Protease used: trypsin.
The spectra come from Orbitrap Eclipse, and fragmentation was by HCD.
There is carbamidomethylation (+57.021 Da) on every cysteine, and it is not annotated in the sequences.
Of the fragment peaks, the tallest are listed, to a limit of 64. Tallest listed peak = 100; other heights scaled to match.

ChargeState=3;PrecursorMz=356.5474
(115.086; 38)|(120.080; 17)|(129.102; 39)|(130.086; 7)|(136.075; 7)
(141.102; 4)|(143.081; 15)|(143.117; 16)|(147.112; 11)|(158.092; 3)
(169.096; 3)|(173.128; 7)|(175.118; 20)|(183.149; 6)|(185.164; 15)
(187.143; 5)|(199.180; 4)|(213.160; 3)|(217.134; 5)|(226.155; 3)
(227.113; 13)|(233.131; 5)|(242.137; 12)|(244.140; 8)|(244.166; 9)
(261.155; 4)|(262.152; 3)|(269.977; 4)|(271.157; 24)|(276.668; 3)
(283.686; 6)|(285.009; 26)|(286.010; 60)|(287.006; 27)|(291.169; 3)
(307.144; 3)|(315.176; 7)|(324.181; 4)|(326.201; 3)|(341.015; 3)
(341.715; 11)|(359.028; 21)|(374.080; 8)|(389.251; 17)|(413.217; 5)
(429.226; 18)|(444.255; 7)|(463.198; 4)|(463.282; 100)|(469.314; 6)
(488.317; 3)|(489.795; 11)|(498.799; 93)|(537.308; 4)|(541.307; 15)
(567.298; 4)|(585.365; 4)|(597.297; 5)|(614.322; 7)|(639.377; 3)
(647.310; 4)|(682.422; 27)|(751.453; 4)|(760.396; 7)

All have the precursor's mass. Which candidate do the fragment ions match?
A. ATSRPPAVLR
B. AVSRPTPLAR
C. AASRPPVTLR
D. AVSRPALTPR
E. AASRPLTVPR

C, that is, AASRPPVTLR.

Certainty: 99%
Peaks accounted for:
  115.09 a2
  143.08 b2
  158.09 y1-NH3
  175.12 y1
  233.13 b5-H2O++
  242.14 b5++
  244.14 internal SR
  315.18 internal ASR
  341.72 y6++
  389.25 y3
  463.28 y8++
  488.32 y4
  489.80 y9-H2O++
  498.80 y9++
  585.37 y5
  682.42 y6